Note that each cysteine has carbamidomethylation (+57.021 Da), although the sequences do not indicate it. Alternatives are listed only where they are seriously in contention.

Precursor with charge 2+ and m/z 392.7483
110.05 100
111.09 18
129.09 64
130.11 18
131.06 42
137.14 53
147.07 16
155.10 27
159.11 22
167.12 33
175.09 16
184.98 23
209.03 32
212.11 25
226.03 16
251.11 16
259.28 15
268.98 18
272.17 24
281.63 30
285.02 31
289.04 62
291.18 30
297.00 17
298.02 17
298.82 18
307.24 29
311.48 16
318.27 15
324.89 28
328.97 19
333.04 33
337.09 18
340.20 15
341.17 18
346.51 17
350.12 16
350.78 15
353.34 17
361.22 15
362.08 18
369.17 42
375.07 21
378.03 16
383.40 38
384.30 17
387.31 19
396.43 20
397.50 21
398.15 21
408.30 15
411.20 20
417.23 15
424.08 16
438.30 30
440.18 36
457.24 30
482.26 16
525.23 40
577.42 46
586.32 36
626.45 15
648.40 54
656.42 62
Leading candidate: K[+8.0142]AHAAIR[+10.0083]
Probability: 0.99
Other candidates: none found
Molecular formula: C21[13C]12H59N7[15N]6O8
Mass error: -1.8 ppm
Explained intensity: 26%
Cleavages seen: 6 of 6
Order not fixed by the main ion series: none
Fragment annotation: imm. H = 110.05, y1-H2O = 167.12, y1 = 184.98, y2 = 298.02, y6++ = 324.89, y3 = 369.17, prec-H2O++ = 383.40, b4-H2O = 398.15, y4 = 440.18, y5 = 577.42, y6 = 648.40

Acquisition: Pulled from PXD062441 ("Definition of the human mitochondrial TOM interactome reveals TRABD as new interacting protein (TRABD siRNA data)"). The sample is from Homo sapiens. Sample conditions: strain: HEK293 Flp-In T-REx; material: whole cell lysate; medium: SILAC DMEM high glucose with 10% dialyzed FBS; time: 72 h after siRNA transfection; silac mix: TRABD siRNA versus non-targeting siRNA. Proteins were proteolysed with trypsin. Tandem mass spectra were obtained on Orbitrap Ascend by means of HCD fragmentation. Fragment tolerance: 0.5 m/z.